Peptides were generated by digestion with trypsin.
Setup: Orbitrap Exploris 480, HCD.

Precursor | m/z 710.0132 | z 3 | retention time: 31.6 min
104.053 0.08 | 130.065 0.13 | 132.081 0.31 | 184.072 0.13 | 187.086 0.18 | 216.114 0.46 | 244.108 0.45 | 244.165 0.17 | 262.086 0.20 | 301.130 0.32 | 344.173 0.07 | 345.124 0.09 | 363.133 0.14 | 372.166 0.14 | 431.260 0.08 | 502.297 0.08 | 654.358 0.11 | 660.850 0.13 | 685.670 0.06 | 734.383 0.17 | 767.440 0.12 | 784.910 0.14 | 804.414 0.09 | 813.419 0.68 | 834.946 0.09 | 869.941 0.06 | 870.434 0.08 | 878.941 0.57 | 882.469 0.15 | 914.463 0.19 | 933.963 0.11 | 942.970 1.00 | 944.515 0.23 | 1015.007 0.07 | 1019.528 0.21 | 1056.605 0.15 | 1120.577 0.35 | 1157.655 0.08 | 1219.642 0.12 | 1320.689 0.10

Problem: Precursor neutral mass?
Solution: 2127.018 Da. Working: subtract the proton mass 1.00728 from the m/z, then multiply by 3.

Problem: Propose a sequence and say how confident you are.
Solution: GWGAMGTFTVTHDISKYTR (secure, 99%)

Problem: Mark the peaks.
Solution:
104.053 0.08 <immonium M> | 130.065 0.13 <unknown> | 132.081 0.31 <unknown> | 184.072 0.13 <unknown> | 187.086 0.18 <unknown> | 216.114 0.46 <a2> | 244.108 0.45 <b2> | 244.165 0.17 <unknown> | 262.086 0.20 <unknown> | 301.130 0.32 <b3> | 344.173 0.07 <a4> | 345.124 0.09 <unknown> | 363.133 0.14 <unknown> | 372.166 0.14 <b4> | 431.260 0.08 <unknown> | 502.297 0.08 <unknown> | 654.358 0.11 <y5> | 660.850 0.13 <y11^2> | 685.670 0.06 <unknown> | 734.383 0.17 <y12^2> | 767.440 0.12 <y6> | 784.910 0.14 <y13^2> | 804.414 0.09 <y14-H2O^2> | 813.419 0.68 <y14^2> | 834.946 0.09 <unknown> | 869.941 0.06 <y15-H2O^2> | 870.434 0.08 <y15-NH3^2> | 878.941 0.57 <y15^2> | 882.469 0.15 <y7> | 914.463 0.19 <y16^2> | 933.963 0.11 <y17-H2O^2> | 942.970 1.00 <y17^2> | 944.515 0.23 <unknown> | 1015.007 0.07 <unknown> | 1019.528 0.21 <y8> | 1056.605 0.15 <unknown> | 1120.577 0.35 <y9> | 1157.655 0.08 <unknown> | 1219.642 0.12 <y10> | 1320.689 0.10 <y11>
Probably mixed in: M(+15.99)NTIGGDVLAGLNK (2+), giving b2 262.086, b3 363.133, y4 431.260, y5 502.297, y11 1056.605, y12 1157.655